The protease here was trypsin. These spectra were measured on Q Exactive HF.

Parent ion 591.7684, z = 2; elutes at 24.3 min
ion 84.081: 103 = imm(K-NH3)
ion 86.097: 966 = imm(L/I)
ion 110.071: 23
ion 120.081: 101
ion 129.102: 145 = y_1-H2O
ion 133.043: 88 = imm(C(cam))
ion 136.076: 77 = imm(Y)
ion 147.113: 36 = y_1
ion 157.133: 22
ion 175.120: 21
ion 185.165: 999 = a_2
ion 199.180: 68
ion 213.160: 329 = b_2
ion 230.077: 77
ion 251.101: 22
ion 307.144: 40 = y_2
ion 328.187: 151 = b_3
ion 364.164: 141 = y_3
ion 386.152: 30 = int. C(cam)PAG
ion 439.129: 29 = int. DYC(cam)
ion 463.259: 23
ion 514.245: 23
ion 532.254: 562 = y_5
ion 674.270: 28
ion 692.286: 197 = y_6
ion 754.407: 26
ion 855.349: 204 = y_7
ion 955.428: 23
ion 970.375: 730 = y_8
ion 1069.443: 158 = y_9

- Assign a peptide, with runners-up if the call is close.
  IVDYC(cam)PAGC(cam)K
Assignment confidence: almost certain
Next best: none in contention

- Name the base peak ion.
  Peak m/z 185.165 -> a_2: the first 2 residues (IV), charge 1+, minus CO.

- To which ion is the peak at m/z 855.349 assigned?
  The peak at m/z 855.349 is y_7: the last 7 residues (YCPAGCK), charge 1+.

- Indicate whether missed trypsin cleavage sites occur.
  None.

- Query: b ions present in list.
  b2 and b3.